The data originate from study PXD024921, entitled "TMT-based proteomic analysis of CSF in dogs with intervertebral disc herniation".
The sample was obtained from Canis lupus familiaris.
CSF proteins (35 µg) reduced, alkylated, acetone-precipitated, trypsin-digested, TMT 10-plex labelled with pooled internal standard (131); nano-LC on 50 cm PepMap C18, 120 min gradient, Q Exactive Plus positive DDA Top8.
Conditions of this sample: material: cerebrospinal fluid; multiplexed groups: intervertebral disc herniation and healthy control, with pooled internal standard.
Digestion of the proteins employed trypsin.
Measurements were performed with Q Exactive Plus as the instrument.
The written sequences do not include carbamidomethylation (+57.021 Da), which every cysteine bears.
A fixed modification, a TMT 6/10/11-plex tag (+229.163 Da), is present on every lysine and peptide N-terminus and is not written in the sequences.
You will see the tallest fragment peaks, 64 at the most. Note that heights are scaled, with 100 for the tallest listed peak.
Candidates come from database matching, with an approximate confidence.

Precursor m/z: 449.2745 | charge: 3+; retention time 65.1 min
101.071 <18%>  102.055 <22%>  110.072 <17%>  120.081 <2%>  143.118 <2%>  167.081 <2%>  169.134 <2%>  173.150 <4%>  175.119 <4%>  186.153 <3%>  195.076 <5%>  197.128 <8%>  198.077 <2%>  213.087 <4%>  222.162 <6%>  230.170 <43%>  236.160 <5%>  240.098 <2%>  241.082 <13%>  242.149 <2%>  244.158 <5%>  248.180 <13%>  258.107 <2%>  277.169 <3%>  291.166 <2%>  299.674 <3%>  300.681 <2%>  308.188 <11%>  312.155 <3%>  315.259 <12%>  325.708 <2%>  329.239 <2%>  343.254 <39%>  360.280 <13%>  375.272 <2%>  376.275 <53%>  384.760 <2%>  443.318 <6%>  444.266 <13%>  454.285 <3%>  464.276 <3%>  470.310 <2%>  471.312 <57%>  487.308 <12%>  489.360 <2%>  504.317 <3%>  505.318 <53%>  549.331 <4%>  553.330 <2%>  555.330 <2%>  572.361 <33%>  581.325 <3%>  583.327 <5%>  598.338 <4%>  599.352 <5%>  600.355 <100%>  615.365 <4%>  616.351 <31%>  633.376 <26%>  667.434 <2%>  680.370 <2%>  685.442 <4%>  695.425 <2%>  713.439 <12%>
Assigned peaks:
376.275: y1
505.318: y2
633.376: y3
343.254: b1
471.312: b2
600.355: b3
713.439: b4
487.308: y2-H2O
244.158: y2-H2O^2
615.365: y3-H2O
616.351: y3-NH3
308.188: y3-H2O^2
454.285: b2-NH3
583.327: b3-NH3
695.425: b4-H2O
315.259: a1
443.318: a2
572.361: a3
685.442: a4
240.098: internal QE-H2O
242.149: internal LQ
258.107: internal QE
101.071: Imm-Q
102.055: Imm-E
230.170: whole tag
Interpretation: LQELQEK, 0.99
Modifications: only the fixed ones | Formula: C54[13C]8H106N12[15N]2O18 | Bonds covered: 6 of 6 | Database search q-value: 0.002 | Neutral mass: 1344.802 Da | Residues whose order the peaks leave open: none